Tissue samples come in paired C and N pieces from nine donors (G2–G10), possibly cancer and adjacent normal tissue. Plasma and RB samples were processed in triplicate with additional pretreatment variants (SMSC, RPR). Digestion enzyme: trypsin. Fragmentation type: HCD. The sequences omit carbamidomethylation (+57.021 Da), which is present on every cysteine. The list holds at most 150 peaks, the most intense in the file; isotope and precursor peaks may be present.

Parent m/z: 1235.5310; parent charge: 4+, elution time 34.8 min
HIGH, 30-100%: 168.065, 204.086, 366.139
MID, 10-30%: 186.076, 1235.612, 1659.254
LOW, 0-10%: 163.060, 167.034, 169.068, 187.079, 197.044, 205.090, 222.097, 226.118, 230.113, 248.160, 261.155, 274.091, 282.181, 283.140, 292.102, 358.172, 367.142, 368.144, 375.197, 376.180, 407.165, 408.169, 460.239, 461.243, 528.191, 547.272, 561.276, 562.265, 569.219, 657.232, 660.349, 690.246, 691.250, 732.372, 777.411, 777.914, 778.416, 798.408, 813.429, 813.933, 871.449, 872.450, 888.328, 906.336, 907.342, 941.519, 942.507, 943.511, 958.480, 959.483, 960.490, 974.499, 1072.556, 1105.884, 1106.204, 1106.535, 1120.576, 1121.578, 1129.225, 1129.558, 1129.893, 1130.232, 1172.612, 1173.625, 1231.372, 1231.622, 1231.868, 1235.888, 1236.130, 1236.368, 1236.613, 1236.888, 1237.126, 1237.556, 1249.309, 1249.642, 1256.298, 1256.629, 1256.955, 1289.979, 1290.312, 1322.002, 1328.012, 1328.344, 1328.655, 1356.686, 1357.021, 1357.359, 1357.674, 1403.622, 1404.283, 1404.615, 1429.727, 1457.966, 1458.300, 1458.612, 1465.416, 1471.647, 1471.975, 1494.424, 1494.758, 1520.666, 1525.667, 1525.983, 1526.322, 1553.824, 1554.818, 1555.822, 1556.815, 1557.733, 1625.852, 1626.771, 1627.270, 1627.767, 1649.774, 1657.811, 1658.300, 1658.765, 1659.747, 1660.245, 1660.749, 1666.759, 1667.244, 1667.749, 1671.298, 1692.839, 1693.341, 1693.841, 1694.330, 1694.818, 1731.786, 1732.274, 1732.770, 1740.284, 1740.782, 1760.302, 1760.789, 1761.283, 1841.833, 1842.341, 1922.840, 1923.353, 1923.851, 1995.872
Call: unassigned
Precursor neutral mass: 4938.095 Da